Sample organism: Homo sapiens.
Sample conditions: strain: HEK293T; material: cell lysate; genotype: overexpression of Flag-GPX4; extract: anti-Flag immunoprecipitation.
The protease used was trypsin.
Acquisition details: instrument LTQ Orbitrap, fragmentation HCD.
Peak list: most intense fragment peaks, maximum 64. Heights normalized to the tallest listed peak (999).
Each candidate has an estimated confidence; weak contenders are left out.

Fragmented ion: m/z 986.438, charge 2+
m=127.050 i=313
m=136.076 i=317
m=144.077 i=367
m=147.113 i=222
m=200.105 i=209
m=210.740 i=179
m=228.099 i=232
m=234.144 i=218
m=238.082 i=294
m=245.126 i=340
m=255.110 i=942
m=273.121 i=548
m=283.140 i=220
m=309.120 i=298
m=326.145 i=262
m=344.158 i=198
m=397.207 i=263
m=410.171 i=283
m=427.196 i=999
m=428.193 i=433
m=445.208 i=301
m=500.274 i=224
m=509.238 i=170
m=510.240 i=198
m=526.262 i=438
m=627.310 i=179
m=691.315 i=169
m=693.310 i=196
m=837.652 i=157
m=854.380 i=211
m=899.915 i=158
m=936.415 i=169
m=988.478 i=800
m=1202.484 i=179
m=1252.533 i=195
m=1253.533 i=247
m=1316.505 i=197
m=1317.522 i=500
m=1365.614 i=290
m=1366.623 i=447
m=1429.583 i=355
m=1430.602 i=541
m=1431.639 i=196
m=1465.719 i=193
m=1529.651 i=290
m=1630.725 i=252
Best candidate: [Carbamidomethyl]-NTATVLDSDGSYFM[Oxidation]YSK (0.75); else anything else (0.25)
Fragment assignments: 147.113 (y1) | 234.144 (y2) | 397.207 (y3) | 691.315 (y5) | 854.380 (y6) | 273.121 (b2) | 344.158 (b3) | 445.208 (b4) | 255.110 (b2-H2O) | 326.145 (b3-H2O) | 427.196 (b4-H2O) | 526.262 (b5-H2O) | 144.077 (a1) | 245.126 (a2) | 136.076 (imm Y)